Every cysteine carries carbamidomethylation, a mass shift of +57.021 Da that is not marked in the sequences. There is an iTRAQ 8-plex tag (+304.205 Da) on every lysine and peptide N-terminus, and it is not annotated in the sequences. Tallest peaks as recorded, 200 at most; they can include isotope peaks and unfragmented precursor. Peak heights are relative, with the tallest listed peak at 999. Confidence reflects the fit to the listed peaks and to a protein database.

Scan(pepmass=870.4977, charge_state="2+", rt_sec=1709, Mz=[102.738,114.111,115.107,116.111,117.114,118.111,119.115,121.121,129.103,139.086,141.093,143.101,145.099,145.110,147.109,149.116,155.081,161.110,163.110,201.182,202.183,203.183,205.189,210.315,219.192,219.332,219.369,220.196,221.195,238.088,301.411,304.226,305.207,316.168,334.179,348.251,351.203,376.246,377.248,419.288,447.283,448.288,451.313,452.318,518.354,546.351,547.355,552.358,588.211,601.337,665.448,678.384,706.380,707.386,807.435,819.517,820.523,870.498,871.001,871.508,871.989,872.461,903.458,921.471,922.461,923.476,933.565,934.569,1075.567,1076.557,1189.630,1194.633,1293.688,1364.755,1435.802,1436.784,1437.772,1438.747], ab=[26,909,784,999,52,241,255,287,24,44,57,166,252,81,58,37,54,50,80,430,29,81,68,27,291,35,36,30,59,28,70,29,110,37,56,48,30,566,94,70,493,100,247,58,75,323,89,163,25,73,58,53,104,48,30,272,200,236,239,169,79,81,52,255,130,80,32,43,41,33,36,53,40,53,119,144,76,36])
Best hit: AAVCTNPGLTK, probability 0.99
Elemental formula: C61[13C]14H130N20[15N]2O22S
Precursor error: -3.0 ppm
Bonds covered: 9 of 10
From protein: Kazal-type proteinase inhibitor (Q673H2)
Residues: 152-162
Protein's organism: Penaeus vannamei
Residues whose order the peaks leave open: P7-G8
Fragment annotation: 451.313 y1, 552.358 y2, 665.448 y3, 819.517 y5, 933.565 y6, 1194.633 y8, 1293.688 y9, 1364.755 y10, 376.246 b1, 447.283 b2, 546.351 b3, 706.380 b4, 807.435 b5, 921.471 b6, 903.458 b6-H2O, 348.251 a1, 419.288 a2, 518.354 a3, 678.384 a4, 870.498 p++, 155.081 internal-PG, 114.111 reporter, 115.107 reporter, 116.111 reporter, 117.114 reporter, 118.111 reporter, 119.115 reporter, 121.121 reporter, 377.248 b1 13C, 448.288 b2 13C, 452.318 y1 13C, 547.355 b3 13C, 707.386 b4 13C, 820.523 y5 13C, 871.001 p++ 13C, 871.508 p++ 13C2

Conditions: Species sampled: Penaeus vannamei. Sample conditions: material: hepatopancreas; treatment: white spot syndrome virus infection; time: 12 h post infection. Proteins were digested with trypsin. Mass spectrometer: Q Exactive HF.